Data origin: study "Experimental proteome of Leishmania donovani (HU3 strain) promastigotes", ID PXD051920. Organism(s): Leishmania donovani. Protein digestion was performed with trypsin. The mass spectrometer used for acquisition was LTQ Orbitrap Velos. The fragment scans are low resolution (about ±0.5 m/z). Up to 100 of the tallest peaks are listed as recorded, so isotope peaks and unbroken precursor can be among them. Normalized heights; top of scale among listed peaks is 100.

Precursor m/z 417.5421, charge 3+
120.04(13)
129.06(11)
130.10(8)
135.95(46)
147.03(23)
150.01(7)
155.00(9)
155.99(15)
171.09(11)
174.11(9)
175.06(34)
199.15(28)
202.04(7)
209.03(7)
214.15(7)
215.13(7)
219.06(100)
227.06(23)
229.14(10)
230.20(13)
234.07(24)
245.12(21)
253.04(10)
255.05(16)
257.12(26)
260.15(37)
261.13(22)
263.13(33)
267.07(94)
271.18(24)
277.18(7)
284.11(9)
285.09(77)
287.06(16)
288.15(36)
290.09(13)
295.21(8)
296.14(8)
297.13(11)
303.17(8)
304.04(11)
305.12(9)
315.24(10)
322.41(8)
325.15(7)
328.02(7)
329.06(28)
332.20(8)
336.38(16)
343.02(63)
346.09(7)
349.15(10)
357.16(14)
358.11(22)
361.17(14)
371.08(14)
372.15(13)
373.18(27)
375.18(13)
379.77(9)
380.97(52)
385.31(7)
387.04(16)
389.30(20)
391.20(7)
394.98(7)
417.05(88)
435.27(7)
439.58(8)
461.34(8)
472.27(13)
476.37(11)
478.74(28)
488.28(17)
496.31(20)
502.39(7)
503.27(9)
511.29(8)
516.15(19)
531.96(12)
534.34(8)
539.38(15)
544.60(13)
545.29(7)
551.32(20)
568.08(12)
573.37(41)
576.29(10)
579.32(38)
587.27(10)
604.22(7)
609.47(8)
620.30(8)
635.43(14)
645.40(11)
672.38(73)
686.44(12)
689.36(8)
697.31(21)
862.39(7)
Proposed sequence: YMFHPWEIK
Confidence: 99%
Modifications: none | Precursor mass error: +7.2 ppm | Share of listed intensity explained: 26% | Protein: Aldehyde dehydrogenase (CGC20_19575, A0A3S7XBN9) | Protein's organism: Leishmania donovani | Residues whose order the peaks leave open: F3-H4
Peak identities: 147.03 y1, 260.15 y2, 389.30 y3, 288.15 y4++, 672.38 y5, 478.74 y7++, 544.60 y8++, 295.21 b2, 579.32 b4, 290.09 b4++, 862.39 b6, 496.31 b7++, 129.06 y1-H2O, 277.18 b2-H2O, 267.07 a2, 120.04 imm F, 135.95 imm Y